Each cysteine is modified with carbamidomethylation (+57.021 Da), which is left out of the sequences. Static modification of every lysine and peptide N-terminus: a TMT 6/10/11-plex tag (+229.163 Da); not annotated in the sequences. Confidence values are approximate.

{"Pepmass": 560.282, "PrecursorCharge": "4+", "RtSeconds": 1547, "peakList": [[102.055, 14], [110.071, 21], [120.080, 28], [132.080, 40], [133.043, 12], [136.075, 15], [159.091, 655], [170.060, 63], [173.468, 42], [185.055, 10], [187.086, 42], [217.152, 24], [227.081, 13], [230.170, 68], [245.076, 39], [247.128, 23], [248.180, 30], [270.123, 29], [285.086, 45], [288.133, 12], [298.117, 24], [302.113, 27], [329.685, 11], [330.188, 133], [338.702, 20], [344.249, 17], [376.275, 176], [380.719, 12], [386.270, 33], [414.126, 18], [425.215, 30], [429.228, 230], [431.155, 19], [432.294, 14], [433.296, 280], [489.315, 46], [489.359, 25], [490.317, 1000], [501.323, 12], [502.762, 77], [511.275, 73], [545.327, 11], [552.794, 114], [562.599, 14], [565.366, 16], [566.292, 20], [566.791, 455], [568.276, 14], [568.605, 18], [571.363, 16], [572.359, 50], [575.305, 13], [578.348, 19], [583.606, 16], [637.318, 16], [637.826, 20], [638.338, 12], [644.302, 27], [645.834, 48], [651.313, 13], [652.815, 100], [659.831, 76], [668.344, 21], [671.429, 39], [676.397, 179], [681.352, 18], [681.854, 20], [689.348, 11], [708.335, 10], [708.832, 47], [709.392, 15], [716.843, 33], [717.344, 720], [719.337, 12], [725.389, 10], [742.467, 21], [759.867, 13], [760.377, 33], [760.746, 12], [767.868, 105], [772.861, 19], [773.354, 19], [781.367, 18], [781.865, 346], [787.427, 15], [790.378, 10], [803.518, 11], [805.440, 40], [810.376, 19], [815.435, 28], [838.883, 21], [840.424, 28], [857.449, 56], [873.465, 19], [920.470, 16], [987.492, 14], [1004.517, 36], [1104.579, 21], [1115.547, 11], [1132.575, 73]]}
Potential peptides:
1. RPVCDFQWDEWGGK - 99%
Mods: only the fixed ones
Elemental formula: C96[13C]8H150N24[15N]2O27S
Matched intensity: 75%
Cleavages seen: 10 of 13
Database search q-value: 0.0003
Marked peaks: 102.055 [immonium E]; 120.080 [immonium F]; 133.043 [immonium C(cam)]; 159.091 [immonium W]; 217.152 [y2(2+)]; 230.170 [cleaved tag]; 245.076 [internal-DE]; 302.113 [internal-WD]; 330.188 [y4-NH3(2+)]; 338.702 [y4(2+)]; 376.275 [y1]; 386.270 [b1]; 429.228 [b5(2+)]; 431.155 [internal-WDE]; 433.296 [y2]; 490.317 [y3]; 502.762 [b6(2+)]; 565.366 [b3-NH3]; 566.791 [b7(2+)]; 651.313 [b8-NH3(2+)]; 659.831 [b8(2+)]; 676.397 [y4]; 708.335 [b9-H2O(2+)]; 708.832 [b9-NH3(2+)]; 717.344 [b9(2+)]; 725.389 [b4-NH3]; 772.861 [b10-H2O(2+)]; 773.354 [b10-NH3(2+)]; 781.865 [b10(2+)]; 787.427 [y5-H2O]; 805.440 [y5]; 840.424 [b5-NH3]; 857.449 [b5]; 920.470 [y6]; 987.492 [b6-NH3]; 1004.517 [b6]; 1104.579 [a7]; 1115.547 [b7-NH3]; 1132.575 [b7]

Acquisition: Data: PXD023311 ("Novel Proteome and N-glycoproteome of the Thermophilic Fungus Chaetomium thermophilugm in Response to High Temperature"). The material is from Thermochaetoides thermophila. Proteolysis was carried out with trypsin. Instrument: Q Exactive Plus, HCD.